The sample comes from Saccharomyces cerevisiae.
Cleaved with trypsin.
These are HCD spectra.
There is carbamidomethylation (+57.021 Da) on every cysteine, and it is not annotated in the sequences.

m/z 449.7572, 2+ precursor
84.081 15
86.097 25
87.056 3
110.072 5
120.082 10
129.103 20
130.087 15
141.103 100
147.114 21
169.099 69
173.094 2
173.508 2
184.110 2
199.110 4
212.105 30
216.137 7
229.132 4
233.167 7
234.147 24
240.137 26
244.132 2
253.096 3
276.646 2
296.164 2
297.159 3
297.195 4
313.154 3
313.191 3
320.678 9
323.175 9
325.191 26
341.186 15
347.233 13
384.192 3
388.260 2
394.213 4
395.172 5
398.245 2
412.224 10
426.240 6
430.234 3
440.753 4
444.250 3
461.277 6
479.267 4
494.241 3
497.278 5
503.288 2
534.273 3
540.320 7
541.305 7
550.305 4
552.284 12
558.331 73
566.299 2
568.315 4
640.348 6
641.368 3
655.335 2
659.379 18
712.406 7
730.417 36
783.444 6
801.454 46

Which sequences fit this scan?
* PAATPNLSK	confident

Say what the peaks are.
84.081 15 imm(K-NH3)
86.097 25 imm(L/I)
87.056 3 imm(N)
110.072 5 ?
120.082 10 ?
129.103 20 y1-H2O
130.087 15 y1-NH3
141.103 100 a2
147.114 21 y1
169.099 69 b2
173.094 2 AT internal
173.508 2 ?
184.110 2 PN-CO internal
199.110 4 TP internal
212.105 30 PN internal
216.137 7 y2-H2O
229.132 4 ?
233.167 7 ?
234.147 24 y2
240.137 26 b3
244.132 2 AAT internal
253.096 3 ?
276.646 2 ?
296.164 2 ?
297.159 3 ?
297.195 4 ?
313.154 3 TPN internal
313.191 3 a4
320.678 9 ?
323.175 9 b4-H2O
325.191 26 PNL internal
341.186 15 b4
347.233 13 y3
384.192 3 ATPN internal
388.260 2 ?
394.213 4 ?
395.172 5 ?
398.245 2 ?
412.224 10 PNLS internal
426.240 6 TPNL internal
430.234 3 ?
440.753 4 prec-H2O^2
444.250 3 y4-NH3
461.277 6 y4
479.267 4 ?
494.241 3 ?
497.278 5 ?
503.288 2 ?
534.273 3 b6-H2O
540.320 7 y5-H2O
541.305 7 y5-NH3
550.305 4 ?
552.284 12 b6
558.331 73 y5
566.299 2 ?
568.315 4 ?
640.348 6 ?
641.368 3 y6-H2O
655.335 2 ?
659.379 18 y6
712.406 7 y7-H2O
730.417 36 y7
783.444 6 y8-H2O
801.454 46 y8

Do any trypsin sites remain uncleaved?
None present.

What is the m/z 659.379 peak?
The ion at m/z 659.379 is y6, corresponding to the last 6 residues (TPNLSK), charge 1+.